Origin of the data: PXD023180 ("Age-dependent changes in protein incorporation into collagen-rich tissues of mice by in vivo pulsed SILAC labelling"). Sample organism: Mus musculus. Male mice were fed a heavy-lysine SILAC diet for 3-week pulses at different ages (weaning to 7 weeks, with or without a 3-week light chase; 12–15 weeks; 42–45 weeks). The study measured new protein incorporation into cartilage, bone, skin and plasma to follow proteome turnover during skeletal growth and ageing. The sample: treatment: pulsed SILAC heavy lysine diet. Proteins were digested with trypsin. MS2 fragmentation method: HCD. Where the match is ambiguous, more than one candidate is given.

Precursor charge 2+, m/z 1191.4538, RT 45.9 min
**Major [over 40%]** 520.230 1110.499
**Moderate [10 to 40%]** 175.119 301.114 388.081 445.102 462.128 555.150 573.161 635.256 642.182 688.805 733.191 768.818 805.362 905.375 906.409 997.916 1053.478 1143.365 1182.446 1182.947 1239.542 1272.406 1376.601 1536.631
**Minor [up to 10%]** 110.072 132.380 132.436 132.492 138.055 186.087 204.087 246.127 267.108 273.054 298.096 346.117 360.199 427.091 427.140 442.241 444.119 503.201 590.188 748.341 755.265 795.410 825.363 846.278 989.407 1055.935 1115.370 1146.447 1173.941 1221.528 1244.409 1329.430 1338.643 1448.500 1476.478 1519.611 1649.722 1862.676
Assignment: C(pyrocam)EDGQC(cam)IC(cam)HEGFTGLDC(cam)GQR
Chance of being right: 75%
Peak annotations:
m/z 110.072: immonium H
m/z 175.119: y1
m/z 186.087: int GQ
m/z 267.108: int HE
m/z 273.054: b2
m/z 298.096: int C(cam)H
m/z 301.114: int DGQ
m/z 346.117: int GQC(cam)
m/z 360.199: y3
m/z 388.081: b3
m/z 427.091: b4-H2O
m/z 427.140: int C(cam)HE
m/z 445.102: b4
m/z 503.201: y4-NH3
m/z 520.230: y4
m/z 555.150: b5-H2O
m/z 573.161: b5
m/z 635.256: y5
m/z 688.805: y12^2
m/z 733.191: b6
m/z 748.341: y6
m/z 768.818: y13^2
m/z 805.362: y7
m/z 825.363: y14^2
m/z 846.278: b7
m/z 905.375: y15^2
m/z 906.409: y8
m/z 989.407: y17-NH3^2
m/z 997.916: y17^2
m/z 1053.478: y9
m/z 1110.499: y10
m/z 1115.370: a9
m/z 1143.365: b9
m/z 1182.446: precursor-H2O^2
m/z 1182.947: precursor-NH3^2
m/z 1221.528: y11-H2O
m/z 1239.542: y11
m/z 1244.409: a10
m/z 1272.406: b10
m/z 1329.430: b11
m/z 1376.601: y12
m/z 1519.611: y13-NH3
m/z 1536.631: y13
m/z 1649.722: y14
m/z 1862.676: b16